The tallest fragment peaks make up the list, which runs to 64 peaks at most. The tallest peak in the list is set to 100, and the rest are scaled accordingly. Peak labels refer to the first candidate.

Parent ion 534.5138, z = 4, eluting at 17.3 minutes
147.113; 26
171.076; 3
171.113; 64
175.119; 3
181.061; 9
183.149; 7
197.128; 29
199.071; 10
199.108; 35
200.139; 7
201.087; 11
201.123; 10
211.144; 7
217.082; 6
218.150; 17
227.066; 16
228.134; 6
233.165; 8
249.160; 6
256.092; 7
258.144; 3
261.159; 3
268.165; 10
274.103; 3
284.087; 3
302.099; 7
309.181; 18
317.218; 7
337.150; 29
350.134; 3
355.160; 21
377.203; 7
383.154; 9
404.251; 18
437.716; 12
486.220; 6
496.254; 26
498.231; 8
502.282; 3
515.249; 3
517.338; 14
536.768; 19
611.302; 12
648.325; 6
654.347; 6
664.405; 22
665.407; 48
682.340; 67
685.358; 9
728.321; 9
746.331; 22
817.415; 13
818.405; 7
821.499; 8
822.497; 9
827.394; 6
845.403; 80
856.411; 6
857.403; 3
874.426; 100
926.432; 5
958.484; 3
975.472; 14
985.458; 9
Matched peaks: 147.113 y1 +K, 377.203 y3 +TE, 648.325 y5 +RD, 874.426 y7 +PE, 437.716 y7^2, 975.472 y8 +T, 536.768 y9^2 +P, 171.113 b1 +[Carbamidomethyl]-L, 258.144 y2-H2O, 856.411 y7-H2O, 857.403 y7-NH3, 350.134 internal-DAY, 498.231 internal-PERD, 728.321 internal-PERDTE
Peptide: [Carbamidomethyl]-LMAEVDAYIPTPERDTEK (35%); or another sequence or form (65%)
Precursor neutral mass: 2134.026 Da

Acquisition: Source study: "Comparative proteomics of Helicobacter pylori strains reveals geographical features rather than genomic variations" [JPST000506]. Proteins were subjected to digestion with trypsin.